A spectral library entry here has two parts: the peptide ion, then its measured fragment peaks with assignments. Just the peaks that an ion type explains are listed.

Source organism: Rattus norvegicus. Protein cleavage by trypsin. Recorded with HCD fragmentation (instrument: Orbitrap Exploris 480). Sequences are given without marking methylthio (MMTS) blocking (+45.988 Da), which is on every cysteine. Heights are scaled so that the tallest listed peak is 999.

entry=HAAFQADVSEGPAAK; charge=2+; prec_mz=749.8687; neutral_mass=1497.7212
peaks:
    (110.071, 526) immonium H
    (129.102, 60) y(1)-H2O
    (130.086, 41) y(1)-NH3
    (147.113, 97) y(1)
    (181.108, 259) a(2)
    (209.103, 999) b(2)
    (218.150, 107) y(2)
    (226.119, 36) internal-GPA
    (262.130, 204) b(3)-H2O
    (280.140, 234) b(3)
    (386.240, 107) y(4)
    (399.214, 51) a(4)
    (427.209, 138) b(4)
    (443.261, 260) y(5)
    (555.268, 112) b(5)
    (557.250, 46) b(11)(2+)
    (572.304, 74) y(6)
    (626.304, 73) b(6)
    (632.298, 33) b(13)-H2O(2+)
    (659.335, 173) y(7)
    (740.862, 210) p-H2O(2+)
    (741.350, 288) p-NH3(2+)
    (758.404, 148) y(8)
    (840.398, 126) b(8)
    (873.432, 124) y(9)
    (927.430, 56) b(9)
    (944.468, 241) y(10)
    (1038.467, 57) b(10)-H2O
    (1055.500, 72) y(11)-NH3
    (1056.481, 124) b(10)
    (1072.527, 174) y(11)
    (1113.497, 138) b(11)
    (1219.596, 300) y(12)
    (1281.584, 64) b(13)
    (1290.633, 638) y(13)
    (1352.623, 52) b(14)
    (1361.671, 224) y(14)
How sure: 99%

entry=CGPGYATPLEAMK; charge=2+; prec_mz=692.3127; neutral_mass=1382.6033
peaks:
    (127.087, 79) internal-GP-CO
    (129.102, 86) y(1)-H2O
    (136.076, 115) immonium Y
    (147.112, 123) y(1)
    (155.081, 271) internal-GP
    (212.103, 71) internal-GPG
    (278.153, 105) y(2)
    (318.144, 187) internal-PGY
    (333.106, 85) a(4)
    (349.192, 157) y(3)
    (361.100, 186) b(4)
    (389.181, 75) internal-PGYA
    (411.224, 85) internal-PLEA
    (478.231, 103) y(4)
    (496.166, 237) a(5)
    (524.165, 102) b(5)
    (580.294, 152) y(11)-H2O(2+)
    (589.300, 594) y(11)(2+)
    (683.297, 101) p-H2O(2+)
    (688.369, 742) y(6)
    (789.416, 579) y(7)
    (842.443, 68) y(8)-H2O
    (860.454, 999) y(8)
    (1023.518, 343) y(9)
    (1080.542, 432) y(10)
How sure: 99%